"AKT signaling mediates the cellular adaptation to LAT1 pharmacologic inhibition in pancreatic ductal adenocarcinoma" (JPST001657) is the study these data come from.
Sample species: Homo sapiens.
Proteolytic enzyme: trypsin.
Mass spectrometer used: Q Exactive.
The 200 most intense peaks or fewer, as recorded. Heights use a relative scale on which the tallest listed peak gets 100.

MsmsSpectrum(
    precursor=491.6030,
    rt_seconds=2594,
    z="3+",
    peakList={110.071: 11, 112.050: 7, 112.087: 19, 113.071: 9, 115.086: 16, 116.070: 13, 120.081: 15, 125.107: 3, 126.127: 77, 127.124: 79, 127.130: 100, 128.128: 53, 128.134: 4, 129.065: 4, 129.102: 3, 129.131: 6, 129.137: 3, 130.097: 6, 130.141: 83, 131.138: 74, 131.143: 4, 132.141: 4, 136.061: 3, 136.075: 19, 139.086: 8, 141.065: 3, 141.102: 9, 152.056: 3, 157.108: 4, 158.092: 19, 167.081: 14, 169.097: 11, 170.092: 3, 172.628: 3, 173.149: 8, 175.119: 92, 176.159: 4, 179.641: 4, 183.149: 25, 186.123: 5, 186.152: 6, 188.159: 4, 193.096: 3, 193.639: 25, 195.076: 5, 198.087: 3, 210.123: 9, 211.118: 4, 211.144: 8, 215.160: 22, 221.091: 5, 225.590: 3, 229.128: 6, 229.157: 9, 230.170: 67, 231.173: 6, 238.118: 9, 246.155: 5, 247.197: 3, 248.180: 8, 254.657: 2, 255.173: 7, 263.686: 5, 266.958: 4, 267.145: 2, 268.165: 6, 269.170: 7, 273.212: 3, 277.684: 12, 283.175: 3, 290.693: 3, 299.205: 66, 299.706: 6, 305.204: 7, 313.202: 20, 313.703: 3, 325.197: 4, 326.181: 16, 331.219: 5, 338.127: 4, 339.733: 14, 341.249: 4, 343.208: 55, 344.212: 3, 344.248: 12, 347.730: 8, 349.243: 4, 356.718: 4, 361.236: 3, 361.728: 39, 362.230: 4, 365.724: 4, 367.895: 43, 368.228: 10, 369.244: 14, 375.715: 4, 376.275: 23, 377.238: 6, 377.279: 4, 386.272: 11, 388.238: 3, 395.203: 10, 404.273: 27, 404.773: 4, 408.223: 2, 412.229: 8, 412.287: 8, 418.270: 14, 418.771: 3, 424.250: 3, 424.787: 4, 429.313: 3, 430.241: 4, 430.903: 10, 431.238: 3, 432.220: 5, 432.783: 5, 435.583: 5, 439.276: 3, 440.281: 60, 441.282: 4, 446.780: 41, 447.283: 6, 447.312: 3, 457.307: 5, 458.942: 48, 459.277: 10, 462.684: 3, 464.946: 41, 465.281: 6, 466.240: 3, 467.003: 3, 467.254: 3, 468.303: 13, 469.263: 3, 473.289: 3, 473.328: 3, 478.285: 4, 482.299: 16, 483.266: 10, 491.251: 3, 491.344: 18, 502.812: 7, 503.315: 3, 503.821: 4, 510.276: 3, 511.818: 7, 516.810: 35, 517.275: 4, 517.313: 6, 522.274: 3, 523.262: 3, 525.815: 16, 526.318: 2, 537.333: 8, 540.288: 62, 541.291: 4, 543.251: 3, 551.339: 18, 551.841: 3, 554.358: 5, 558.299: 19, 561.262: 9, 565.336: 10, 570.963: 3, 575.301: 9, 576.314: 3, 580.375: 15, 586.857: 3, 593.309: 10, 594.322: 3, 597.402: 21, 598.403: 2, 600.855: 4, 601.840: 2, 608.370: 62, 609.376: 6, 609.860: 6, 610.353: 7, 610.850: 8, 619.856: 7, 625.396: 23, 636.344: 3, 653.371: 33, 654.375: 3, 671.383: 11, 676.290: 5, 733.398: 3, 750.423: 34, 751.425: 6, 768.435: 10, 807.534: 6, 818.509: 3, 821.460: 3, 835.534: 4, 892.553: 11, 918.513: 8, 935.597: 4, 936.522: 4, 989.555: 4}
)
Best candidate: [TMT6plex]-RAPAPLGAS[Phospho]PAR
Posterior probability: 99%
Modifications: a TMT 6/10/11-plex tag on the N-terminus and phosphorylation on S9; Mass error: +0.6 ppm; Matched intensity: 63%; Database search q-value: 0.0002; Source protein: Zinc finger protein ZXDC (ZXDC, Q2QGD7); Protein's organism: Homo sapiens; Order not fixed by the main ion series: none
Identified fragments:
m/z 175.12: y1
m/z 246.16: y2
m/z 343.21: y3
m/z 386.27: b1
m/z 193.64: b1²⁺
m/z 457.31: b2
m/z 229.16: b2²⁺
m/z 554.36: b3
m/z 277.68: b3²⁺
m/z 625.40: b4
m/z 313.20: b4²⁺
m/z 361.73: b5²⁺
m/z 835.53: b6
m/z 418.27: b6²⁺
m/z 892.55: b7
m/z 446.78: b7²⁺
m/z 482.30: b8²⁺
m/z 157.11: y1-H2O
m/z 158.09: y1-NH3
m/z 229.13: y2-NH3
m/z 325.20: y3-H2O
m/z 326.18: y3-NH3
m/z 412.23: y4-H3PO4
m/z 483.27: y5-H3PO4
m/z 540.29: y6-H3PO4
m/z 653.37: y7-H3PO4
m/z 750.42: y8-H3PO4
m/z 375.72: y8-H3PO4²⁺
m/z 821.46: y9-H3PO4
m/z 918.51: y10-H3PO4
m/z 989.56: y11-H3PO4
m/z 440.28: b2-NH3
m/z 537.33: b3-NH3
m/z 269.17: b3-NH3²⁺
m/z 608.37: b4-NH3
m/z 818.51: b6-NH3
m/z 473.29: b8-H2O²⁺
m/z 516.81: b9-H3PO4²⁺
m/z 565.34: b10-H3PO4²⁺
m/z 600.86: b11-H3PO4²⁺
m/z 429.31: a2
m/z 597.40: a4
m/z 807.53: a6
m/z 458.94: parent-H3PO4³⁺
m/z 129.07: internal GA
m/z 141.10: internal AP-CO
m/z 169.10: internal AP
m/z 183.15: internal PL-CO
m/z 211.14: internal PL
m/z 268.17: internal PLG
m/z 112.09: R-NH3 immonium
m/z 230.17: tag ion
m/z 126.13: reporter ion
m/z 127.12: reporter ion
m/z 127.13: reporter ion
m/z 128.13: reporter ion
m/z 128.13: reporter ion
m/z 129.13: reporter ion
m/z 129.14: reporter ion
m/z 130.14: reporter ion
m/z 131.14: reporter ion
m/z 131.14: reporter ion
m/z 132.14: reporter ion+i
m/z 231.17: tag ion+i
m/z 313.70: b4²⁺+i
m/z 344.21: y3+i
m/z 362.23: b5²⁺+i
m/z 418.77: b6²⁺+i
m/z 441.28: b2-NH3+i
m/z 447.28: b7²⁺+i
m/z 459.28: parent-H3PO4³⁺+i
m/z 517.31: b9-H3PO4²⁺+i
m/z 541.29: y6-H3PO4+i
m/z 598.40: a4+i
m/z 609.38: b4-NH3+i
m/z 654.38: y7-H3PO4+i
m/z 751.43: y8-H3PO4+i